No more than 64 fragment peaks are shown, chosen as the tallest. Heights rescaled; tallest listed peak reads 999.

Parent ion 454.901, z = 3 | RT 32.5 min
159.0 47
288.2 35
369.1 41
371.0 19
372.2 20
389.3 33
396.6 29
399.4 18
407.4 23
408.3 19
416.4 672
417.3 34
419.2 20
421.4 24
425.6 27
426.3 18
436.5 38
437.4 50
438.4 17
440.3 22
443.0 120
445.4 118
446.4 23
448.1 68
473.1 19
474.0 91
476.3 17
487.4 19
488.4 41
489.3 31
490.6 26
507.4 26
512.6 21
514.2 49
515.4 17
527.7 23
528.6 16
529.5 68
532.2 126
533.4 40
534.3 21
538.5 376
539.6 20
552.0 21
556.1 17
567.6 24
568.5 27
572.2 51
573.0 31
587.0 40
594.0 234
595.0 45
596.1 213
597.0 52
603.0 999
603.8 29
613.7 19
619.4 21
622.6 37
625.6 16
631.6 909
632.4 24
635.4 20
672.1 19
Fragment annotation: {"b2": 159.0, "b3": 288.2, "y7++": 416.4, "y8++": 474.0, "y4": 507.4, "b5": 532.2, "b5 13C": 533.4, "y9++": 538.5, "y10-H2O++": 594.0, "y10++": 603.0, "y11++": 631.6, "y5": 635.4}
First choice: TGEEDPVKVFNK, 0.99
Modified residues: none
Theoretical neutral mass: 1361.6827 Da
Intensity explained: 66%
Neutral mass: 1361.681 Da
Stretches of unproven order: P6-V7, V9-K12

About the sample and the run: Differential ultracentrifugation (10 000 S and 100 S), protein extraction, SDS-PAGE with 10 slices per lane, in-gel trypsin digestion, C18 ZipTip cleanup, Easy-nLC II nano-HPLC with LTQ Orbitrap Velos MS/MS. The proteins had been digested by trypsin. Which instrument and fragmentation? LTQ Orbitrap Velos and CID. The fragment scans are low resolution (about ±0.5 m/z).